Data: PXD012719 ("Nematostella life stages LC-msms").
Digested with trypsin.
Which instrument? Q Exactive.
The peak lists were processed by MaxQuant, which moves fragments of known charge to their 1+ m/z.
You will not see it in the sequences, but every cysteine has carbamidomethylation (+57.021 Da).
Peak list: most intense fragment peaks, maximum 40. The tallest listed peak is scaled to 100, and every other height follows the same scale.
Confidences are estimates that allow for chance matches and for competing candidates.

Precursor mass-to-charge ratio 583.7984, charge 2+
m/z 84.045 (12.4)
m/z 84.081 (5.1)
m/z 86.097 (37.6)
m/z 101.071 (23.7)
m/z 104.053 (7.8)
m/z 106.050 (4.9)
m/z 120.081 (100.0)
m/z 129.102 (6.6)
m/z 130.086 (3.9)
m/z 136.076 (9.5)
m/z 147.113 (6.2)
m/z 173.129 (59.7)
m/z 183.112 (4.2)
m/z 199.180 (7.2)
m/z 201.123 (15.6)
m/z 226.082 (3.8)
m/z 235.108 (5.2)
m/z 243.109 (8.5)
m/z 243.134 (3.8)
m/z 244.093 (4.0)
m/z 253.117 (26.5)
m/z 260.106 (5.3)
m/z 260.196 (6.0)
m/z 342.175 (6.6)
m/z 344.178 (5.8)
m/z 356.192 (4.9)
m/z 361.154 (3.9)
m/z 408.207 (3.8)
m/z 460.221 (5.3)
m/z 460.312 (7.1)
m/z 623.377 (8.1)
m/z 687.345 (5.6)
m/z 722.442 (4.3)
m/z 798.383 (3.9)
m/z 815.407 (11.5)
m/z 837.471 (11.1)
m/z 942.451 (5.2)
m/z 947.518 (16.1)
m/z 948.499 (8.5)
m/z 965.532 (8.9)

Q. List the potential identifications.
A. VTMQLNQVFS [0.99]

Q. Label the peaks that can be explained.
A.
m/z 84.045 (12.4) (immonium Q-NH3)
m/z 84.081 (5.1) (?)
m/z 86.097 (37.6) (immonium L/I)
m/z 101.071 (23.7) (immonium Q)
m/z 104.053 (7.8) (immonium M)
m/z 106.050 (4.9) (y1)
m/z 120.081 (100.0) (immonium F)
m/z 129.102 (6.6) (?)
m/z 130.086 (3.9) (?)
m/z 136.076 (9.5) (?)
m/z 147.113 (6.2) (?)
m/z 173.129 (59.7) (a2)
m/z 183.112 (4.2) (b2-H2O)
m/z 199.180 (7.2) (?)
m/z 201.123 (15.6) (b2)
m/z 226.082 (3.8) (?)
m/z 235.108 (5.2) (y2-H2O)
m/z 243.109 (8.5) (internal-NQ)
m/z 243.134 (3.8) (?)
m/z 244.093 (4.0) (?)
m/z 253.117 (26.5) (y2)
m/z 260.106 (5.3) (internal-MQ)
m/z 260.196 (6.0) (?)
m/z 342.175 (6.6) (internal-NQV)
m/z 344.178 (5.8) (?)
m/z 356.192 (4.9) (internal-QLN)
m/z 361.154 (3.9) (internal-TMQ)
m/z 408.207 (3.8) (?)
m/z 460.221 (5.3) (b4)
m/z 460.312 (7.1) (?)
m/z 623.377 (8.1) (?)
m/z 687.345 (5.6) (b6)
m/z 722.442 (4.3) (?)
m/z 798.383 (3.9) (b7-NH3)
m/z 815.407 (11.5) (b7)
m/z 837.471 (11.1) (?)
m/z 942.451 (5.2) (?)
m/z 947.518 (16.1) (?)
m/z 948.499 (8.5) (?)
m/z 965.532 (8.9) (?)

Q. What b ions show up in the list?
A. b2, b4, b6 and b7.

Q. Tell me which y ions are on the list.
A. y1 and y2.

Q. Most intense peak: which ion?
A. It is immonium F at m/z 120.081: the immonium ion of phenylalanine.

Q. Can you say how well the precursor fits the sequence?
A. With a calculated m/z of 583.7973, the error comes to +1.8 ppm.